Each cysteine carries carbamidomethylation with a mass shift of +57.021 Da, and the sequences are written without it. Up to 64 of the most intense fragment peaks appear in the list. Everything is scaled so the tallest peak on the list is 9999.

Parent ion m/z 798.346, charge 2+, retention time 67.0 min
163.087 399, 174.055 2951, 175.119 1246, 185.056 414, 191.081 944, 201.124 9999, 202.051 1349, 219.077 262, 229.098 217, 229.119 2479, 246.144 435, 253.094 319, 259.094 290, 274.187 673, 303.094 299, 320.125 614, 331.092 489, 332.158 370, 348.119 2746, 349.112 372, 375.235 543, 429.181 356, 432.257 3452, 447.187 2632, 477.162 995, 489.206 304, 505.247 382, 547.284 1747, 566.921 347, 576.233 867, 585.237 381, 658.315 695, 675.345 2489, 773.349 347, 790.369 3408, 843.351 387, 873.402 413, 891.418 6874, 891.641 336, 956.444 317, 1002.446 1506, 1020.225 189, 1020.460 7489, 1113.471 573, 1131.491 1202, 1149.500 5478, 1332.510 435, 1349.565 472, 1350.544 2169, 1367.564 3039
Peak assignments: y1 175.119, a2 201.124, b2 229.119, EE internal 259.094, y2 274.187, W[+31.9898]E-CO internal 320.125, IW[+31.9898] internal 332.158, W[+31.9898]E internal 348.119, y3 375.235, b3-H2O 429.181, y4 432.257, b3 447.187, W[+31.9898]EE internal 477.162, y5 547.284, b4 576.233, y6-NH3 658.315, y6 675.345, y7-NH3 773.349, y7 790.369, y8-H2O 873.402, y8 891.418, y9-H2O 1002.446, y9 1020.460, y10-H2O 1131.491, y10 1149.500, y11-H2O 1349.565, y11-NH3 1350.544, y11 1367.564
First choice: DIW[+31.9898]EETDQDGTVR (very likely)
Mods: dioxidation on W3
Formula: C65H98N18O29
Matched intensity: 84%
Bond coverage: 11 of 12
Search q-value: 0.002
Source protein: 4-hydroxyphenylpyruvate dioxygenase (RvY_09880-1, A0A1D1VAW0)
Observed mass: 1594.677 Da

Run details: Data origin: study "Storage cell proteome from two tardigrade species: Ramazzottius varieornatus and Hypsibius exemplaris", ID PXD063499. Species listed for the study: Ramazzottius varieornatus and Hypsibius exemplaris. Experimental condition: material: storage cells; treatment: starved 48 h. Peptides were produced with trypsin as the protease. Mass spectrometer: Orbitrap Exploris 480. Fragmentation method: HCD.